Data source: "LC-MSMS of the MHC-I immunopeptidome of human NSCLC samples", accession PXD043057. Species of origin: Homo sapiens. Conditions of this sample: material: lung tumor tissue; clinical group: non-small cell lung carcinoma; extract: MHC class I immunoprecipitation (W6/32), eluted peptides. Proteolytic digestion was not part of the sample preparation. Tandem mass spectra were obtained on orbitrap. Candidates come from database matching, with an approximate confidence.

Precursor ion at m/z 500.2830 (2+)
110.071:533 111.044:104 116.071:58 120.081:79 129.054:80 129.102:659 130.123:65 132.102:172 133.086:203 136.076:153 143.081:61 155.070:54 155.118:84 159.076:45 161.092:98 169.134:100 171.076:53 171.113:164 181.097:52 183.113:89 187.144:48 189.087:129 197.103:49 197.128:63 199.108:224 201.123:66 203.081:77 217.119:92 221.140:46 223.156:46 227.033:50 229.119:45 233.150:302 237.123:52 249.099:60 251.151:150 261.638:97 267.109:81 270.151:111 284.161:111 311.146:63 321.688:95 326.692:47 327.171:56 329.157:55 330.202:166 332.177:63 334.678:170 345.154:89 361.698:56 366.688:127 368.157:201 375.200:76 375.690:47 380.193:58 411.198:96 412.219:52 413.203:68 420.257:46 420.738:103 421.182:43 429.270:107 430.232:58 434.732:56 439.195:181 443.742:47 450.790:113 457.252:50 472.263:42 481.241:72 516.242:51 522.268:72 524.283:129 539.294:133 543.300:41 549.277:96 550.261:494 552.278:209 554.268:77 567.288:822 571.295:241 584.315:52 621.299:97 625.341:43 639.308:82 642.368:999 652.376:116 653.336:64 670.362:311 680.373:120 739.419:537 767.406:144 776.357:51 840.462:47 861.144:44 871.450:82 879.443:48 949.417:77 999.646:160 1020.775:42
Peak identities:
ion	m/z
y1 +I	132.102
y2 +T	233.150
y3 +P	330.202
y4 +V	429.270
b3 +GRD	329.157
b4 +K	457.252
b5 +N	571.295
b6 +V	670.362
b8++ +PT	434.732
b2-NH3	197.103
b3-H2O	311.146
b5-NH3	554.268
b6-NH3	653.336
b6-NH3++	327.171
a5	543.300
a6	642.368
Call: GRDKNVPTI, 0.99
Modified residues: none
Molecular formula: C42H74N14O14
Calculated monoisotopic mass: 998.5509 Da
Share of listed intensity explained: 22%
Bond coverage: 6 of 8
Source protein: Lactosylceramide alpha-2,3-sialyltransferase (ST3GAL5, Q9UNP4)
Position in protein: 333-341
Stretches of unproven order: G1-D3